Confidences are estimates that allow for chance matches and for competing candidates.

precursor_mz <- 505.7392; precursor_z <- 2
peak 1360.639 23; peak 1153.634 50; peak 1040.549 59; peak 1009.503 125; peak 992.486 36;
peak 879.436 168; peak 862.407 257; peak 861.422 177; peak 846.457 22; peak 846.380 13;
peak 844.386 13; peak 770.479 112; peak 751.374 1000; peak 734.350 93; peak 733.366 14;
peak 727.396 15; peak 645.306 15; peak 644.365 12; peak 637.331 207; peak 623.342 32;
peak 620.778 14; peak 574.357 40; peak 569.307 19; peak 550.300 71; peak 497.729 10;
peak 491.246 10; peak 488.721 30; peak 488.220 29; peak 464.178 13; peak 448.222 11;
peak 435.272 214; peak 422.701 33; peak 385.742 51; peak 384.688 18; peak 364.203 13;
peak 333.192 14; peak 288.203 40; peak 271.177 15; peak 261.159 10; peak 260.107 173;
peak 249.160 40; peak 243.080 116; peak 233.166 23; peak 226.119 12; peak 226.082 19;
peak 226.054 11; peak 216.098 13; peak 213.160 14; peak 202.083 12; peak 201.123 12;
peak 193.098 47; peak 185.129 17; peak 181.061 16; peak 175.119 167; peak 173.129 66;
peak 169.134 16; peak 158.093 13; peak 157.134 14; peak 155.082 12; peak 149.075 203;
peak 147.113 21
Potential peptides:
1. MQNSDFLR - 99%
Calculated mass: 1009.4651 Da
Share of listed intensity explained: 67%
Bond coverage: 7 of 7
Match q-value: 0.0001
Source protein: PIH1 domain-containing protein 1 (Pih1d1, Q9CQJ2)
Observed mass: 1009.464 Da
Residues whose order the peaks leave open: none
Marked peaks: y1-17 = 158.09, y1 = 175.12, int(NS) = 202.08, int(FL-28) = 233.17, b2-17 = 243.08, b2 = 260.11, int(FL) = 261.16, y2-17 = 271.18, y2 = 288.20, y3 = 435.27, int(NSDF) = 464.18, y4 = 550.30, y5 = 637.33, y6-18 = 733.37, y6-17 = 734.35, y6 = 751.37, y7-18 = 861.42, y7-17 = 862.41, y7 = 879.44

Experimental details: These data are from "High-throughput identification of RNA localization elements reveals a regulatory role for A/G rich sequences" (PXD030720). Sample organism: Mus musculus. The sample was digested using trypsin. Spectrometer: Q Exactive HF. Peaks come from MaxQuant's processed lists, in which most multiply charged fragments are given as 1+.